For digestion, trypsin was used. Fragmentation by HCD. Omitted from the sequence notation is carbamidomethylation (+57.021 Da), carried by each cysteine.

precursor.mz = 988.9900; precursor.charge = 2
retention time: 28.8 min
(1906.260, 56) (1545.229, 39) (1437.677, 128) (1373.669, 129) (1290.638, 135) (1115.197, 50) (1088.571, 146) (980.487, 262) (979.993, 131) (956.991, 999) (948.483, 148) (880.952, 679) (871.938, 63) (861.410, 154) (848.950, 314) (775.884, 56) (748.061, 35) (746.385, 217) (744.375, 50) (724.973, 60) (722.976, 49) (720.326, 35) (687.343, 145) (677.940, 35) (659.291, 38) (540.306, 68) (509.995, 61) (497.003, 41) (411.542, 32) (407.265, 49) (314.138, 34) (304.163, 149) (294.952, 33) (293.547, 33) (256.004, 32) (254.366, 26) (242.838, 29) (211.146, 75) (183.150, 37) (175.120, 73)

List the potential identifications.
* SEPLLM(ox)SDKVDANKEER | near certain

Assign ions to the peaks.
y1: 175.120
int(PL-CO): 183.150
int(PL): 211.146
y2: 304.163
b3: 314.138
b5: 540.306
b6: 687.343
y6: 746.385
y13(2+): 775.884
y15-CH4SO(2+): 848.950
y7: 861.410
y15(2+): 880.952
precursor-CH4SO(2+): 956.991
precursor-H2O(2+): 979.993
precursor-H2O(2+) isotope: 980.487
y9: 1088.571
y11: 1290.638
y12-CH4SO: 1373.669
y12: 1437.677

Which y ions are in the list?
y1, y2, y6, y7, y9, y11, y12, y13 and y15.

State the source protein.
Protocadherin gamma-A5 (PCDHGA5, Q9Y5G8), residues 788 to 804.

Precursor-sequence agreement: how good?
The error is +6.8 ppm, given a calculated m/z of 988.9833.

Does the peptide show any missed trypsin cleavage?
n = 2; after K9 and K14.